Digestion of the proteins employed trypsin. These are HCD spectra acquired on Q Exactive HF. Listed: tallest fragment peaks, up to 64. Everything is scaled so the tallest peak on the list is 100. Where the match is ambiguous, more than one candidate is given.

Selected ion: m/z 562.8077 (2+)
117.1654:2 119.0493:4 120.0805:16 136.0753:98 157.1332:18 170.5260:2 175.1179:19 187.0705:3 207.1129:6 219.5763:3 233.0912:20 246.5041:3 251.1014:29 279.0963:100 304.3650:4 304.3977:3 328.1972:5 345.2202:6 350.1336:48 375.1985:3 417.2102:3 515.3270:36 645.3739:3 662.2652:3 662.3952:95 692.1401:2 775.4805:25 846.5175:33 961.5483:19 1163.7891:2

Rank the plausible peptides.
YDAIFGLGLR (99%)

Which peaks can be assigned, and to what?
y1 = 175.1179 | y3 = 345.2202 | y5 = 515.3270 | y6 = 662.3952 | y7 = 775.4805 | y8 = 846.5175 | y9 = 961.5483 | b2 = 279.0963 | b3 = 350.1336 | y3-NH3 = 328.1972 | y6-NH3 = 645.3739 | a2 = 251.1014 | DA internal = 187.0705 | FGLG internal = 375.1985 | Imm-F = 120.0805 | Imm-Y = 136.0753

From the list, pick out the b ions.
b2 and b3.

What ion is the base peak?
The peak at m/z 279.0963 is b2: the first 2 residues (YD), charge 1+.

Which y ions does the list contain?
y1, y3, y5, y6, y7, y8 and y9.

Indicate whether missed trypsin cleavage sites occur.
It has none.